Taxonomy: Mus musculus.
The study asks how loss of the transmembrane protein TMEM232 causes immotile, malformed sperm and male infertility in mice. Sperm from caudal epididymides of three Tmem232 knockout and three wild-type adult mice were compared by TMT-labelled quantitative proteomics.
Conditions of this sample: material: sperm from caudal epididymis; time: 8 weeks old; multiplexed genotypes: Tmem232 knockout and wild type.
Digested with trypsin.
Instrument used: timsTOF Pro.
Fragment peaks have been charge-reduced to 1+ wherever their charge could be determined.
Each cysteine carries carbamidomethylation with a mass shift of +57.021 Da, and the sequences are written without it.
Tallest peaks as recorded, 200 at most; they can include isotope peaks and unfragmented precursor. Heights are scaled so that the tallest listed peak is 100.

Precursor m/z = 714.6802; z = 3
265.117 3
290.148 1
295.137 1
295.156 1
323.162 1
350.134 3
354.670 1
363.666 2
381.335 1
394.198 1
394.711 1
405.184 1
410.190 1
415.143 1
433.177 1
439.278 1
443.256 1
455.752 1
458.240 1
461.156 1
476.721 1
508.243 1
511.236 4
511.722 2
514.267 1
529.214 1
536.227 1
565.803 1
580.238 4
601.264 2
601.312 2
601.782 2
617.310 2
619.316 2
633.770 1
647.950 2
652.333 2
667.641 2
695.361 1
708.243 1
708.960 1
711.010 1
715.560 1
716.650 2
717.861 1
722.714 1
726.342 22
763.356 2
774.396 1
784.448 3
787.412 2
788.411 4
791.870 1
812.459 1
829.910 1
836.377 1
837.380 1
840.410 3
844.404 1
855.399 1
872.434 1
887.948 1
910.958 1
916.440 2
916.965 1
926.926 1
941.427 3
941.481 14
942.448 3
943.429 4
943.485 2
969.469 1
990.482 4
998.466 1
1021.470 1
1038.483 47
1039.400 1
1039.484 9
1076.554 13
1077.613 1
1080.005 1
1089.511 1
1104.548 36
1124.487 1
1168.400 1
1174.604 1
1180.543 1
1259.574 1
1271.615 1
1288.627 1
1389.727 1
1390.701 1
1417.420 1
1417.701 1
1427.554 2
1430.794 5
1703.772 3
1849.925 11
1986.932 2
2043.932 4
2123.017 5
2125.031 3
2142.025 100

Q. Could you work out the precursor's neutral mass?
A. The calculation (m/z − 1.00728) × 3 returns 2141.019 Da.

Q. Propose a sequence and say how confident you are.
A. {"YEGIRPAPGYPSQPDHTEK": 0.99}

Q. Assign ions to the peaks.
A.
| m/z | ion |
|---|---|
| 265.12 | a(2) |
| 350.13 | b(3) |
| 354.67 | y(6)-H2O^2 |
| 511.24 | y(9)-NH3^2 |
| 514.27 | y(4) |
| 580.24 | PDHTE internal |
| 601.31 | b(11)^2 |
| 617.31 | y(17)^3 |
| 619.32 | b(5) |
| 726.34 | y(6) |
| 787.41 | b(7) |
| 836.38 | y(7)-H2O |
| 837.38 | y(7)-NH3 |
| 840.41 | y(15)^2 |
| 887.95 | y(16)-H2O^2 |
| 916.97 | y(17)-NH3^2 |
| 941.43 | y(8) |
| 941.48 | b(9) |
| 998.47 | b(18)^2 |
| 1021.47 | y(9)-NH3 |
| 1038.48 | y(9) |
| 1039.48 | y(9)+i |
| 1076.55 | a(10) |
| 1104.55 | b(10) |
| 1271.62 | b(12)-NH3 |
| 1288.63 | b(12) |
| 1849.93 | y(17) |
| 2142.03 | parent |